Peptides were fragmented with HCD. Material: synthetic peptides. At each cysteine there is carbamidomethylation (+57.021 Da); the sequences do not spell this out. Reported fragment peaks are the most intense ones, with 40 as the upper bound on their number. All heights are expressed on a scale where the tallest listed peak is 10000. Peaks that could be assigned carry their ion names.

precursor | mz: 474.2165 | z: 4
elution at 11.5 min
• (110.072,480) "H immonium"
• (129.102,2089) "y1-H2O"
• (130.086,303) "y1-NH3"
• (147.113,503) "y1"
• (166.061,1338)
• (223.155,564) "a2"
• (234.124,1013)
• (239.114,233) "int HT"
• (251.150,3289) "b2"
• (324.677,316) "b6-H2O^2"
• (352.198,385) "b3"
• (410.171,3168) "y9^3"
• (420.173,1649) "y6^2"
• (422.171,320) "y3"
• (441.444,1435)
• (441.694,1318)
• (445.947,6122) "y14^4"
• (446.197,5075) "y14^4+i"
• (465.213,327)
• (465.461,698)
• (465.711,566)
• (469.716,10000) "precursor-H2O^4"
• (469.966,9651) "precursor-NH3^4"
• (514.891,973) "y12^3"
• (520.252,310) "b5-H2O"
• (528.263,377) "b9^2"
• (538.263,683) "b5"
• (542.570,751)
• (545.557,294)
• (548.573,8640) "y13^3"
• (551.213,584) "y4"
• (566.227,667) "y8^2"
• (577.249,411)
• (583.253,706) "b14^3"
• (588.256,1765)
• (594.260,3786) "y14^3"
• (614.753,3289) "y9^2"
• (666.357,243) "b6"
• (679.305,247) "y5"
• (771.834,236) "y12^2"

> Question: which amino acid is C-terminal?
Lysine, K.

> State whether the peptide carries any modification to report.
Modifications to report: none.

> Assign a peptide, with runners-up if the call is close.
IHTGEKPYECKECDK
Confidence: secure, 99%